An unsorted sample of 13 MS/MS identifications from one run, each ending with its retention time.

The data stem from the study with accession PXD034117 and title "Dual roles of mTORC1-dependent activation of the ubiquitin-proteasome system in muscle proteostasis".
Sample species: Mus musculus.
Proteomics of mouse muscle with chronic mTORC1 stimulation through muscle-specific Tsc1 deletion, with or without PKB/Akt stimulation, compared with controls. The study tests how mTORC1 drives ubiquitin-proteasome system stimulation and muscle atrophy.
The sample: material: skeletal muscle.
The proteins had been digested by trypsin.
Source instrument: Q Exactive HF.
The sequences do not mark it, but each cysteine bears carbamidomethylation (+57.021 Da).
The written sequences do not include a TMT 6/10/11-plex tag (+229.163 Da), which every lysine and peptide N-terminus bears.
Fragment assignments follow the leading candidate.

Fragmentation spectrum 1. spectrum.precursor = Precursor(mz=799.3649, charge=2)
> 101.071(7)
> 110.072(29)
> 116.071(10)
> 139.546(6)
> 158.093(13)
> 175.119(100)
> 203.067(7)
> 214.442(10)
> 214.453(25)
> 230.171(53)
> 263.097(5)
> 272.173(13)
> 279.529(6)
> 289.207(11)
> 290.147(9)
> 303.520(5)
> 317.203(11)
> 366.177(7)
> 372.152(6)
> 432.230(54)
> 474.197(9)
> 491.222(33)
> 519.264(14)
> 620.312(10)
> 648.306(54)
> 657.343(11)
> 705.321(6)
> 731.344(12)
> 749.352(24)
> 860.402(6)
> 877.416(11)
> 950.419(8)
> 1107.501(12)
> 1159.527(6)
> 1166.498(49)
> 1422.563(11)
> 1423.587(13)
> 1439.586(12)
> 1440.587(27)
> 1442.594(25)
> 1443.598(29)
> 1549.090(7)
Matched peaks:
* 175.12 = y1 +R
* 290.15 = y2 +D
* 491.22 = y4 +NS
* 950.42 = y8
* 1166.50 = y10 +SE
* 317.20 = b1 +S
* 432.23 = b2 +D
* 519.26 = b3 +S
* 648.31 = b4 +E
* 749.35 = b5 +T
* 877.42 = b6 +Q
* 1107.50 = b8 +TE
* 158.09 = y1-NH3
* 474.20 = y4-NH3
* 731.34 = b5-H2O
* 289.21 = a1
* 620.31 = a4
* 203.07 = int(DS)
* 101.07 = immonium Q
* 230.17 = intact tag
Rank 1: SDSETQTENSDR
Est. probability: 99%
Competing matches: -
RT (min): 12.8

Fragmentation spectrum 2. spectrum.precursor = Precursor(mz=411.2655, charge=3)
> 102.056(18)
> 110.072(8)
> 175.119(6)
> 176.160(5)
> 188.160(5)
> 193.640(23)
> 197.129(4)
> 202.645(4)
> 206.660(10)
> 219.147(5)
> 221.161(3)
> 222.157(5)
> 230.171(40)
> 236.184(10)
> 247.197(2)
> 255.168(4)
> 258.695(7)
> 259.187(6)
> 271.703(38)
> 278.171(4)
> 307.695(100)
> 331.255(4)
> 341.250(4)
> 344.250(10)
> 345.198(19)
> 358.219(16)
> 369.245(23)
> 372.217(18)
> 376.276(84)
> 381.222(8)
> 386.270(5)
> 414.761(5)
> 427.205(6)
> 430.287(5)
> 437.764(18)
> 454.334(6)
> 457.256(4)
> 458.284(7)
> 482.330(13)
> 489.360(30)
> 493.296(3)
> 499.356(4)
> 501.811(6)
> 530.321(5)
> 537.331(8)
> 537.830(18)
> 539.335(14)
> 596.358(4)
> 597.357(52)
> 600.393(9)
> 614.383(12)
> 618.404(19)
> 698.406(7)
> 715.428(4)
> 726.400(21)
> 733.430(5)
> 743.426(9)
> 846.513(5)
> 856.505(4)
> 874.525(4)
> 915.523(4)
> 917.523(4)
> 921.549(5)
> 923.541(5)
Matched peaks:
* 376.28 = y1 +K
* 489.36 = y2 +L
* 618.40 = y3 +E
* 430.29 = b2 +TV
* 856.51 = b6
* 600.39 = y3-H2O
* 596.36 = b4-H2O
* 102.06 = immonium E
* 230.17 = intact tag
Rank 1: TVSPELK
Est. probability: 90%
Competing matches: -
RT (min): 33.5

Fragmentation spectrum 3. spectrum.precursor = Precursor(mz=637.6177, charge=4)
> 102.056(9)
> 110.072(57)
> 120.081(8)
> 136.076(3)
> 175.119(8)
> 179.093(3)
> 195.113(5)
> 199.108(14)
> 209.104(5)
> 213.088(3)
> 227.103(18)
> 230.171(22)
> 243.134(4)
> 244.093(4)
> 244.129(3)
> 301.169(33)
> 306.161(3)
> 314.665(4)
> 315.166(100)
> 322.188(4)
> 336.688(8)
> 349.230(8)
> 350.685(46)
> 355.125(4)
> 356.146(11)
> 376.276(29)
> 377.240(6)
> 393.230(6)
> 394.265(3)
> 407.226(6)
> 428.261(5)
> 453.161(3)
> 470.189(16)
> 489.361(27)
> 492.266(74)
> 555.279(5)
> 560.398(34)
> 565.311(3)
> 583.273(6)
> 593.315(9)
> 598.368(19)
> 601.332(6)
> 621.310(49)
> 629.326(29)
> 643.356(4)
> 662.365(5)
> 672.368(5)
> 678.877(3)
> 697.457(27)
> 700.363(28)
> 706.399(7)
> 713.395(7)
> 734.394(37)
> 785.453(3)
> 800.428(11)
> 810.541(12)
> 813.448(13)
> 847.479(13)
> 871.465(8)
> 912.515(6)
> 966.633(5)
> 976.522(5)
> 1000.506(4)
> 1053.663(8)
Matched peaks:
* 376.28 = y1 +K
* 489.36 = y2 +L
* 560.40 = y3 +A
* 697.46 = y4 +H
* 349.23 = y4^2+
* 810.54 = y5 +I
* 966.63 = y7 +GV
* 1053.66 = y8 +S
* 377.24 = b1 +F
* 492.27 = b2 +D
* 629.33 = b3 +H
* 315.17 = b3^2+
* 700.36 = b4 +A
* 350.69 = b4^2+
* 813.45 = b5 +L
* 407.23 = b5^2+
* 912.52 = b6 +V
* 306.16 = b3-H2O^2+
* 601.33 = a3
* 672.37 = a4
* 785.45 = a5
* 199.11 = int(PE-CO)
* 209.10 = int(HA)
* 227.10 = int(PE)
* 244.09 = int(EN)
* 244.13 = int(SGV)
* 322.19 = int(HAL)
* 356.15 = int(PEE)
* 470.19 = int(PEEN)
* 583.27 = int(PEENI)
* 102.06 = immonium E
* 110.07 = immonium H
* 120.08 = immonium F
* 230.17 = intact tag
Rank 1: FDHALVPEENISGVIHALK
Est. probability: 99%
Competing matches: -
Further peaks fit a co-eluting peptide: FDEILEASDGIM[Oxidation]VAR, 3+, precursor 637.67. Ions: y1 175.12, b3 621.31, y6 662.37, b4 734.39, b5 847.48, b6 976.52
RT (min): 76.1

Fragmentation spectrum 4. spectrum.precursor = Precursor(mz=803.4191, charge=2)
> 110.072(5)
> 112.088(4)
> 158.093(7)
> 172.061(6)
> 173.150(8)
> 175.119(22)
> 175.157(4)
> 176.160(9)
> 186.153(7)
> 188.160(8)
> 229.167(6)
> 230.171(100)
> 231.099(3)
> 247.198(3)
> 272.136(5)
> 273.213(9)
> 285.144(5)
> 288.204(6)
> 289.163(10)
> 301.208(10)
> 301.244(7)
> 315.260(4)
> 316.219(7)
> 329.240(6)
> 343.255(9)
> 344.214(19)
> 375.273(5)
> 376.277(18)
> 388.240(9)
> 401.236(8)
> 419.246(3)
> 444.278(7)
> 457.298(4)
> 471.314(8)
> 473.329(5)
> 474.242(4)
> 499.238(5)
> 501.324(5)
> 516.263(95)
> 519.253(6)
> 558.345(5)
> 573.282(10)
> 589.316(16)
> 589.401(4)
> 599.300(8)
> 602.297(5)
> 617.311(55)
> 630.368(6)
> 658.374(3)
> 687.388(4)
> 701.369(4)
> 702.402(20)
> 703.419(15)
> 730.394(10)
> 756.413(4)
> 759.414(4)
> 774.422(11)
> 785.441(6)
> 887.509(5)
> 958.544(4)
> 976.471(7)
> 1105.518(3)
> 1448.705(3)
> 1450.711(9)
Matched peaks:
* 175.12 = y1 +R
* 289.16 = y2 +N
* 519.25 = y4 +TE
* 976.47 = y9
* 1105.52 = y10 +E
* 301.21 = b1 +A
* 388.24 = b2 +S
* 501.32 = b3 +L
* 630.37 = b4 +E
* 687.39 = b5 +G
* 774.42 = b6 +S
* 887.51 = b7 +L
* 958.54 = b8 +A
* 158.09 = y1-NH3
* 272.14 = y2-NH3
* 756.41 = b6-H2O
* 273.21 = a1
* 473.33 = a3
* 112.09 = immonium R-NH3
* 230.17 = intact tag
Rank 1: ASLEGSLAETENR
Est. probability: 99%
Competing matches: -
RT (min): 37.8

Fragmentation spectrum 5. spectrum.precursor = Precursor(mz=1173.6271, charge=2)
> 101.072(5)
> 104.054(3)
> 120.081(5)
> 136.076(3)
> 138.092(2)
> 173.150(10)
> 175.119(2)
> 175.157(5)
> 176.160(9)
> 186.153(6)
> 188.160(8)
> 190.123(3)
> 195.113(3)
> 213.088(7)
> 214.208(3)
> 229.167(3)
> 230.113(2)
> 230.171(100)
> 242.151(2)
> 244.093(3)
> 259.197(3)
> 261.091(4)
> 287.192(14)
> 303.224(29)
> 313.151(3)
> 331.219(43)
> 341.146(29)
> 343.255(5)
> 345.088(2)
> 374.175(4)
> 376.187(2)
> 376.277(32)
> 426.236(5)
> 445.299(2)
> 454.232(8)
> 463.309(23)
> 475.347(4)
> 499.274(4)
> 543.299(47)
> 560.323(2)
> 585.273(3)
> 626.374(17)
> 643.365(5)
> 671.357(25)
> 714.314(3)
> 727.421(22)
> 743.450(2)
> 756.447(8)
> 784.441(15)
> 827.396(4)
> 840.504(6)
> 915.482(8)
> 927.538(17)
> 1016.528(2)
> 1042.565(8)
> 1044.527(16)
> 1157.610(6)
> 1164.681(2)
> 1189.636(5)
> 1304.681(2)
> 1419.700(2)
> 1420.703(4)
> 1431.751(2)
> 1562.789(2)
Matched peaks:
* 376.28 = y1 +K
* 463.31 = y2 +S
* 626.37 = y3 +Y
* 727.42 = y4 +T
* 840.50 = y5 +I
* 927.54 = y6 +S
* 1042.57 = y7 +D
* 1189.64 = y8 +F
* 1431.75 = y10 +EL
* 1562.79 = y11 +M
* 331.22 = b1 +T
* 543.30 = b3 +PD
* 671.36 = b4 +Q
* 784.44 = b5 +I
* 915.48 = b6 +M
* 1044.53 = b7 +E
* 1157.61 = b8 +L
* 1304.68 = b9 +F
* 1419.70 = b10 +D
* 445.30 = y2-H2O
* 303.22 = a1
* 643.37 = a4
* 756.45 = a5
* 1016.53 = a7
* 213.09 = int(PD)
* 242.15 = int(QI)
* 244.09 = int(DQ)
* 261.09 = int(ME)
* 341.15 = int(PDQ)
* 374.18 = int(IME)
* 376.19 = int(LFD)
* 454.23 = int(PDQI)
* 585.27 = int(PDQIM)
* 714.31 = int(PDQIME)
* 101.07 = immonium Q
* 104.05 = immonium M
* 120.08 = immonium F
* 136.08 = immonium Y
* 230.17 = intact tag
Rank 1: TPDQIMELFDSITYSK
Est. probability: 99%
Competing matches: -
RT (min): 96.0

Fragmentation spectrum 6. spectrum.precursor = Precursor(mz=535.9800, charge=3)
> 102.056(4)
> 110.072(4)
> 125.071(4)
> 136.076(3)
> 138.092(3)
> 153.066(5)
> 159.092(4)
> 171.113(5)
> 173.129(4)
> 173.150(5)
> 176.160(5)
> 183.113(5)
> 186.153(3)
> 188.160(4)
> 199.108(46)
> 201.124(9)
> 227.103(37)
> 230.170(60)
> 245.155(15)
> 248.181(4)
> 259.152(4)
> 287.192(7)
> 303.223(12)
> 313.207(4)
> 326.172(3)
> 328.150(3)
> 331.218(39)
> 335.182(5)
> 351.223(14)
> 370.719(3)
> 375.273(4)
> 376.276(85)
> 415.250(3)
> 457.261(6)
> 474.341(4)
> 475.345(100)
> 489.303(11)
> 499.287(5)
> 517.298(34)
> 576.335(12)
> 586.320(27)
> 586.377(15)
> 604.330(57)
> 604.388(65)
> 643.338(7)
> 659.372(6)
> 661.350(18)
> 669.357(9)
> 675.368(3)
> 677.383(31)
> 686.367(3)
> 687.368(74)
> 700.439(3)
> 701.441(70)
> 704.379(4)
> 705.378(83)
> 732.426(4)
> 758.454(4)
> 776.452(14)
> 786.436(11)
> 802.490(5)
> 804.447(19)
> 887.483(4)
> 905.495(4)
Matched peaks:
* 376.28 = y1 +K
* 475.35 = y2 +V
* 604.39 = y3 +E
* 701.44 = y4 +P
* 351.22 = y4^2+
* 802.49 = y5 +T
* 331.22 = b1 +T
* 517.30 = b2 +W
* 604.33 = b3 +S
* 705.38 = b4 +T
* 804.45 = b5 +V
* 905.50 = b6 +T
* 586.38 = y3-H2O
* 499.29 = b2-H2O
* 586.32 = b3-H2O
* 687.37 = b4-H2O
* 786.44 = b5-H2O
* 887.48 = b6-H2O
* 303.22 = a1
* 489.30 = a2
* 576.34 = a3
* 677.38 = a4
* 776.45 = a5
* 171.11 = int(TP-CO)
* 173.13 = int(TV-CO)
* 183.11 = int(TV-H2O)
* 199.11 = int(TP)
* 201.12 = int(TV)
* 227.10 = int(PE)
* 326.17 = int(PEV)
* 328.15 = int(TPE)
* 102.06 = immonium E
* 159.09 = immonium W
* 230.17 = intact tag
Rank 1: TWSTVTPEVK
Est. probability: 99%
Competing matches: -
RT (min): 51.9

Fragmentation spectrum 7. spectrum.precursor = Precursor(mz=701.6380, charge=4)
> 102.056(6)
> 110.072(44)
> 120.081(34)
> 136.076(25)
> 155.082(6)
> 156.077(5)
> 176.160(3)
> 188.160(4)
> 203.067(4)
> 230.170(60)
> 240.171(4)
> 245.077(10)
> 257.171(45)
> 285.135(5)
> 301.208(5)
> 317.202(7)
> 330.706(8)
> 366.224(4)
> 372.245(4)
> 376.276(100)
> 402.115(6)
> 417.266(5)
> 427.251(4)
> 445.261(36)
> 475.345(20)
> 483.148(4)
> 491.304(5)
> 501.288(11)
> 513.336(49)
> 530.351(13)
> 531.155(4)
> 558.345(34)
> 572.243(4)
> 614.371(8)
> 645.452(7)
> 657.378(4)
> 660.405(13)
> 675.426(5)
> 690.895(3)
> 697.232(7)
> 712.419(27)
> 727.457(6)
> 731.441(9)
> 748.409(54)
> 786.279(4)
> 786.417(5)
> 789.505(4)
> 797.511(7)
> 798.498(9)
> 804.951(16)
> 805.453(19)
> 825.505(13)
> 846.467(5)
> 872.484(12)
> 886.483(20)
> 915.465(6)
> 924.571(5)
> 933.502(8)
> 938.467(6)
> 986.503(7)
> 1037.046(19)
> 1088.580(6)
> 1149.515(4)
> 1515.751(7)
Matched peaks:
* 376.28 = y1 +K
* 513.34 = y2 +H
* 257.17 = y2^2+
* 660.41 = y3 +F
* 330.71 = y3^2+
* 731.44 = y4 +A
* 366.22 = y4^2+
* 846.47 = y5 +D
* 933.50 = y6 +S
* 317.20 = b1 +S
* 445.26 = b2 +Q
* 558.35 = b3 +L
* 712.42 = b5 +PG
* 825.51 = b6 +I
* 924.57 = b7 +V
* 690.90 = b12^2+
* 748.41 = b13^2+ +D
* 804.95 = b14^2+ +L
* 886.48 = b15^2+ +Y
* 1037.05 = b18^2+ +VSD
* 427.25 = b2-H2O
* 417.27 = a2
* 530.35 = a3
* 797.51 = a6
* 155.08 = int(PG)
* 203.07 = int(SD)
* 285.14 = int(FH)
* 110.07 = immonium H
* 120.08 = immonium F
* 136.08 = immonium Y
* 230.17 = intact tag
* 805.45 = b14^2+ isotope
Rank 1: SQLPGIVAGGRDDLYVSDAFHK
Est. probability: 99%
Competing matches: -
RT (min): 64.7

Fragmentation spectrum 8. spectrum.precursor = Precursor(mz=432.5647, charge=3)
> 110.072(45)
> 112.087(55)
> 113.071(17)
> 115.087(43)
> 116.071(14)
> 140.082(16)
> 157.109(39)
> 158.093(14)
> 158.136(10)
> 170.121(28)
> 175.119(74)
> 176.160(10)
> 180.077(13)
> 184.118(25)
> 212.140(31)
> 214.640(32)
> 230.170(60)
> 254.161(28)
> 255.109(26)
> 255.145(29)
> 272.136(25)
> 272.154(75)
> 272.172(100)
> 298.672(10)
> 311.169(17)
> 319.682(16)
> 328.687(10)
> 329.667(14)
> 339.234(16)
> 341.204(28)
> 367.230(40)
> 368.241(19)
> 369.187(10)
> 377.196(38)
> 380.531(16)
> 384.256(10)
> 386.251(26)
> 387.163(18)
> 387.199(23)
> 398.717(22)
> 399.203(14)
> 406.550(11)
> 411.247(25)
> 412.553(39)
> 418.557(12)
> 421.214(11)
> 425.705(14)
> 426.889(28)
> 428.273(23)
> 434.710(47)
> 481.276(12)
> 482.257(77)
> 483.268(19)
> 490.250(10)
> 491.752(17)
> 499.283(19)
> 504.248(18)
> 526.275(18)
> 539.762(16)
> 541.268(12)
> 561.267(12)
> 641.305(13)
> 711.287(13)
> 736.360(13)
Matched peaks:
* 175.12 = y1 +R
* 272.17 = y2 +P
* 428.27 = y3 +R
* 214.64 = y3^2+
* 272.15 = y4^2+ +D
* 329.67 = y5^2+ +D
* 367.23 = b1 +H
* 184.12 = b1^2+
* 482.26 = b2 +D
* 319.68 = b3^2+ +R
* 377.20 = b4^2+ +D
* 434.71 = b5^2+ +D
* 157.11 = y1-H2O
* 158.09 = y1-NH3
* 254.16 = y2-H2O
* 255.15 = y2-NH3
* 411.25 = y3-NH3
* 526.28 = y4-NH3
* 641.31 = y5-NH3
* 398.72 = y6-H2O^2+
* 399.20 = y6-NH3^2+
* 311.17 = b3-NH3^2+
* 736.36 = b4-NH3
* 425.71 = b5-H2O^2+
* 504.25 = b6-NH3^2+
* 339.23 = a1
* 426.89 = precursor-NH3^3+
* 272.14 = int(DR)
* 369.19 = int(DRP)
* 387.16 = int(DRD)
* 110.07 = immonium H
* 112.09 = immonium R-NH3
* 230.17 = intact tag
Rank 1: HDRDDRPR
Est. probability: 99%
Competing matches: -
RT (min): 8.9

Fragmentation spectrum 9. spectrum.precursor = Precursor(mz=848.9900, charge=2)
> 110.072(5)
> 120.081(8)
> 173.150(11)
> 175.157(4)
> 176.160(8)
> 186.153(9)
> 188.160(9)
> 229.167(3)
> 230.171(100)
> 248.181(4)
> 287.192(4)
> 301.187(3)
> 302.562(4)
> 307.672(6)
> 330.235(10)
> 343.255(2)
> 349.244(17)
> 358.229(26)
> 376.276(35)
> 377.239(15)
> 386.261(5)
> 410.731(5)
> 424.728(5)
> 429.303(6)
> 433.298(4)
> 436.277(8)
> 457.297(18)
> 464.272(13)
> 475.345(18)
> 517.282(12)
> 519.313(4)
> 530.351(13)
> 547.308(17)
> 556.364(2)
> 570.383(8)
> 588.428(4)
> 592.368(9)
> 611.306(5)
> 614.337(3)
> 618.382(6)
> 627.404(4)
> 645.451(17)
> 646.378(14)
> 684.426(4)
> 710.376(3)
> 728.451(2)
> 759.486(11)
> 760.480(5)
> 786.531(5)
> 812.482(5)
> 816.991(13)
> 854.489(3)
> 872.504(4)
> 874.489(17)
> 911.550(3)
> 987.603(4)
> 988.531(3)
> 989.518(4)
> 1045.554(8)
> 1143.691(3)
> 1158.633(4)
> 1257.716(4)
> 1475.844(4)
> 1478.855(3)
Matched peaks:
* 376.28 = y1 +K
* 475.35 = y2 +V
* 588.43 = y3 +I
* 645.45 = y4 +G
* 759.49 = y5 +N
* 987.60 = y7 +ID
* 377.24 = b1 +F
* 464.27 = b2 +S
* 611.31 = b3 +M[Oxidation]
* 710.38 = b4 +V
* 547.31 = b3-CH4SO
* 646.38 = b4-CH4SO
* 874.49 = b6-CH4SO
* 988.53 = b7-CH4SO
* 1045.55 = b8-CH4SO
* 1158.63 = b9-CH4SO
* 349.24 = a1
* 436.28 = a2
* 816.99 = precursor-CH4SO^2+
* 120.08 = immonium F
* 230.17 = intact tag
Rank 1: FSM[Oxidation]VIDNGIVK
Est. probability: 99%
Competing matches: -
RT (min): 62.7

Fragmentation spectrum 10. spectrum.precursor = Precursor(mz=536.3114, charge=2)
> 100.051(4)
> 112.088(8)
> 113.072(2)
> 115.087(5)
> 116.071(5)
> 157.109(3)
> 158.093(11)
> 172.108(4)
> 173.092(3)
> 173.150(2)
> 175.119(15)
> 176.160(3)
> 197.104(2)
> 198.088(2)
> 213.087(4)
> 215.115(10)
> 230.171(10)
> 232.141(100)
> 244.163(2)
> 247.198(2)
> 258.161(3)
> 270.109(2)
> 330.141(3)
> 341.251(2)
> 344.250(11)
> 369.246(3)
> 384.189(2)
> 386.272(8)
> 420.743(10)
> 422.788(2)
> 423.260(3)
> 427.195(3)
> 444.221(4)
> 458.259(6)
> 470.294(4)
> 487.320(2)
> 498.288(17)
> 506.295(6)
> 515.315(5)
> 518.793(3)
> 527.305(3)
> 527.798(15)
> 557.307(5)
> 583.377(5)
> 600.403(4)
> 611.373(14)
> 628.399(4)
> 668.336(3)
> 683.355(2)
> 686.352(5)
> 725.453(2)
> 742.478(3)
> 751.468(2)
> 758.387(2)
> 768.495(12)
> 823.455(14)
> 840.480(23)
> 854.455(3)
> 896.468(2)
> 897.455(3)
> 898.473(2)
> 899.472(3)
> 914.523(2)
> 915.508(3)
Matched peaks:
* 175.12 = y1 +R
* 232.14 = y2 +G
* 444.22 = y4 +PD
* 557.31 = y5 +L
* 686.35 = y6 +E
* 386.27 = b1 +R
* 515.32 = b2 +E
* 628.40 = b3 +L
* 725.45 = b4 +P
* 840.48 = b5 +D
* 420.74 = b5^2+
* 157.11 = y1-H2O
* 158.09 = y1-NH3
* 215.12 = y2-NH3
* 330.14 = y3-NH3
* 427.20 = y4-NH3
* 668.34 = y6-H2O
* 498.29 = b2-NH3
* 611.37 = b3-NH3
* 823.46 = b5-NH3
* 487.32 = a2
* 600.40 = a3
* 527.31 = precursor-H2O^2+
* 527.80 = precursor-NH3^2+
* 213.09 = int(PD)
* 270.11 = int(PDG)
* 112.09 = immonium R-NH3
* 230.17 = intact tag
Rank 1: RELPDGR
Est. probability: 99%
Competing matches: -
RT (min): 19.1

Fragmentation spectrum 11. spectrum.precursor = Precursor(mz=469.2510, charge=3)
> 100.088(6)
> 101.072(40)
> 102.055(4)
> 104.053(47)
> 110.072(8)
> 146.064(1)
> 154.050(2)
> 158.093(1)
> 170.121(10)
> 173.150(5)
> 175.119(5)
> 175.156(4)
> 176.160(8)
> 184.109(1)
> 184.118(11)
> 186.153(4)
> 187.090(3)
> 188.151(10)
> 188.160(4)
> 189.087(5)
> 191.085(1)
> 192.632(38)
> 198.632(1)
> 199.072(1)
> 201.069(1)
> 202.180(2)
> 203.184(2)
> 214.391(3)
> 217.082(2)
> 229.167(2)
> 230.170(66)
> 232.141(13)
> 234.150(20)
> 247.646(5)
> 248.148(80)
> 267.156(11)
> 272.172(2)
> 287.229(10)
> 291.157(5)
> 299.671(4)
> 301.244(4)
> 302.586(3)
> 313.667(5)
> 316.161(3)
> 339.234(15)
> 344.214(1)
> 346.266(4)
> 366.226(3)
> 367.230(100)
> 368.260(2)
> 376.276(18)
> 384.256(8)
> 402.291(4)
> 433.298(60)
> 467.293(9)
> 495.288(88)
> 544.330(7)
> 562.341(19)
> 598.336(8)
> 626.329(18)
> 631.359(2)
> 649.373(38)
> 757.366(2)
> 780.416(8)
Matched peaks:
* 376.28 = y1 +K
* 433.30 = y2 +G
* 562.34 = y3 +E
* 649.37 = y4 +S
* 780.42 = y5 +M
* 367.23 = b1 +H
* 184.12 = b1^2+
* 495.29 = b2 +Q
* 248.15 = b2^2+
* 626.33 = b3 +M
* 313.67 = b3^2+
* 757.37 = b4 +M
* 544.33 = y3-H2O
* 631.36 = y4-H2O
* 339.23 = a1
* 467.29 = a2
* 598.34 = a3
* 189.09 = int(SE-CO)
* 199.07 = int(SE-H2O)
* 217.08 = int(SE)
* 101.07 = immonium Q
* 102.06 = immonium E
* 104.05 = immonium M
* 110.07 = immonium H
* 230.17 = intact tag
Rank 1: HQMMSEGK
Est. probability: 99%
Competing matches: -
RT (min): 21.7

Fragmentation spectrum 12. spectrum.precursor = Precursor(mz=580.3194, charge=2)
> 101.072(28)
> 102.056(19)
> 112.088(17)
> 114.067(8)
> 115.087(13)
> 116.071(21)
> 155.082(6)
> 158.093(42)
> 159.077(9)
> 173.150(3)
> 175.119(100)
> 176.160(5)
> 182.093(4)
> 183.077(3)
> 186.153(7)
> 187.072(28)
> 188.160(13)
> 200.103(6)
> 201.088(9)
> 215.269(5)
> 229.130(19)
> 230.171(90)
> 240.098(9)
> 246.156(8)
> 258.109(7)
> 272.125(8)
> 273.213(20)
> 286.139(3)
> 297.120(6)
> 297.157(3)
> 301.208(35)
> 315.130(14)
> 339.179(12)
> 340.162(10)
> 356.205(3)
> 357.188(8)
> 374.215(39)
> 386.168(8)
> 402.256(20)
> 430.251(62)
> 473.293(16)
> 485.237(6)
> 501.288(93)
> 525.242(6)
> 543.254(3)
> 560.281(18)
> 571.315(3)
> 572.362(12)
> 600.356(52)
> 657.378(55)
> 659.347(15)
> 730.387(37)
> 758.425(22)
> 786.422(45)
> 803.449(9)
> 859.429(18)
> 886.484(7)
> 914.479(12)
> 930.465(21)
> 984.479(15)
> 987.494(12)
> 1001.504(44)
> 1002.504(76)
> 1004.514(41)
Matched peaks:
* 175.12 = y1 +R
* 246.16 = y2 +A
* 374.22 = y3 +Q
* 560.28 = y5 +GE
* 659.35 = y6 +V
* 730.39 = y7 +A
* 859.43 = y8 +E
* 301.21 = b1 +A
* 430.25 = b2 +E
* 501.29 = b3 +A
* 600.36 = b4 +V
* 657.38 = b5 +G
* 786.42 = b6 +E
* 914.48 = b7 +Q
* 158.09 = y1-NH3
* 229.13 = y2-NH3
* 356.21 = y3-H2O
* 357.19 = y3-NH3
* 543.25 = y5-NH3
* 273.21 = a1
* 402.26 = a2
* 473.29 = a3
* 572.36 = a4
* 758.43 = a6
* 886.48 = a7
* 571.32 = precursor-H2O^2+
* 159.08 = int(GE-CO)
* 183.08 = int(EA-H2O)
* 187.07 = int(GE)
* 200.10 = int(QA)
* 201.09 = int(EA)
* 240.10 = int(EQ-H2O)
* 258.11 = int(EQ)
* 286.14 = int(VGE)
* 297.12 = int(GEQ-H2O)
* 315.13 = int(GEQ)
* 386.17 = int(GEQA)
* 101.07 = immonium Q
* 102.06 = immonium E
* 112.09 = immonium R-NH3
* 230.17 = intact tag
Rank 1: AEAVGEQAR
Est. probability: 99%
Competing matches: -
RT (min): 20.2

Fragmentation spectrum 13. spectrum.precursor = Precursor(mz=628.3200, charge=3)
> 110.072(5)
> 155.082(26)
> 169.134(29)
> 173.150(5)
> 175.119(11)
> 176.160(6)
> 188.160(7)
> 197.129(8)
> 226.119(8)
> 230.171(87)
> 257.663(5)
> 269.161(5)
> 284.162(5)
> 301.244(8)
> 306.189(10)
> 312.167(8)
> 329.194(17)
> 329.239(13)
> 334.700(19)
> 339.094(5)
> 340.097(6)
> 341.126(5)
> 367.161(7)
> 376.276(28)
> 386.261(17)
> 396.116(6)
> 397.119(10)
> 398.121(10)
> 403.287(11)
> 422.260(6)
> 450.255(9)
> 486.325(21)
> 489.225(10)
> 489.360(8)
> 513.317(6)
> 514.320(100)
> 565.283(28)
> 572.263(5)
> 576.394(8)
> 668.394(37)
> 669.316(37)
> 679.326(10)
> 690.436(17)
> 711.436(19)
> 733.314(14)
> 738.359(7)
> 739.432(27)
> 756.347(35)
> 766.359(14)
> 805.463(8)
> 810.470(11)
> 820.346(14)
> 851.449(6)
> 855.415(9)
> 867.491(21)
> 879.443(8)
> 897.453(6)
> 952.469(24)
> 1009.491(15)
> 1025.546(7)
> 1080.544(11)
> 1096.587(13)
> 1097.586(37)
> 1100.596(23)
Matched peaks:
* 175.12 = y1 +R
* 329.19 = y3 +PG
* 489.23 = y4 +C
* 733.31 = y6 +PM[Oxidation]
* 367.16 = y6^2+
* 820.35 = y7 +S
* 329.24 = b1 +V
* 386.26 = b2 +G
* 514.32 = b3 +Q
* 668.39 = b5 +PG
* 739.43 = b6 +A
* 810.47 = b7 +A
* 867.49 = b8 +G
* 312.17 = y3-NH3
* 572.26 = y5-CH4SO
* 669.32 = y6-CH4SO
* 756.35 = y7-CH4SO
* 855.42 = y8-CH4SO
* 952.47 = y9-CH4SO
* 1009.49 = y10-CH4SO
* 301.24 = a1
* 486.33 = a3
* 711.44 = a6
* 226.12 = int(PGA)
* 284.16 = int(PVS)
* 230.17 = intact tag
Rank 1: VGQPGAAGPVSPM[Oxidation]CPGR
Est. probability: 99%
Competing matches: -
RT (min): 35.3